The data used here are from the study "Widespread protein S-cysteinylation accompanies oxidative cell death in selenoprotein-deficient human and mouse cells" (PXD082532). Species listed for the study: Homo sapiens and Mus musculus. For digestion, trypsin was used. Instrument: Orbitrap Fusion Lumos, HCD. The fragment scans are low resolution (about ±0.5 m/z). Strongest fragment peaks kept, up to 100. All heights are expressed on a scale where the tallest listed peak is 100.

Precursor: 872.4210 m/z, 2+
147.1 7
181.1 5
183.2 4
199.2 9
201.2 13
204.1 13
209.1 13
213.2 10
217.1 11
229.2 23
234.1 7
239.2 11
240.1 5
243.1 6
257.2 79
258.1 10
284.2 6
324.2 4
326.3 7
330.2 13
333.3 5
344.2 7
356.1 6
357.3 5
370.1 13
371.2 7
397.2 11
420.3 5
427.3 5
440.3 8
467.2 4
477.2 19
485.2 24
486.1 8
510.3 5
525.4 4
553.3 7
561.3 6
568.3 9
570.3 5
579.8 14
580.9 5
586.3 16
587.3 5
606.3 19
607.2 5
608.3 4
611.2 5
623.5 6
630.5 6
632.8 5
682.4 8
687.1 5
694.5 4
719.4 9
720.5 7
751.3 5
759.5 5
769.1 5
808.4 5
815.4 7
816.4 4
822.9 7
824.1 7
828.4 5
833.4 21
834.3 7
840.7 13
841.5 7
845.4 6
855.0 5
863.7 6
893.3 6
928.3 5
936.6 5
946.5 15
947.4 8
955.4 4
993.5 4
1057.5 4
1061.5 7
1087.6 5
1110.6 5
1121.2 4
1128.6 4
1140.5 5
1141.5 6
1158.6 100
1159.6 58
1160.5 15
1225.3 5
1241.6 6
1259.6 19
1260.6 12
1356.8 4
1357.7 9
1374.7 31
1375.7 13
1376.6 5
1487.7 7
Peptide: (+42.01)-VDIDTPDINIEGSEGK
Match confidence: medium, 75%
Other possibilities: anything else [very low, 25%]
Annotation: y1 at 147.1, y2 at 204.1, y3 at 333.3, y4 at 420.3, y5 at 477.2, y6 at 606.3, y7 at 719.4, y8 at 833.4, y9 at 946.5, y10 at 1061.5, y11 at 1158.6, y11(2+) at 579.8, y12 at 1259.6, y12(2+) at 630.5, y13 at 1374.7, y14 at 1487.7, b2 at 257.2, b3 at 370.1, b4 at 485.2, b5 at 586.3, y8-H2O at 815.4, y11-H2O at 1140.5, y11-NH3 at 1141.5, y12-H2O at 1241.6, y13-NH3 at 1357.7, b2-H2O at 239.2, b4-H2O at 467.2, b5-H2O at 568.3, b8-H2O at 893.3, a2 at 229.2, b4 13C at 486.1, b5 13C at 587.3, y6 13C at 607.2, y8 13C at 834.3, y9 13C at 947.4, y11 13C at 1159.6, y12 13C at 1260.6, y13 13C at 1375.7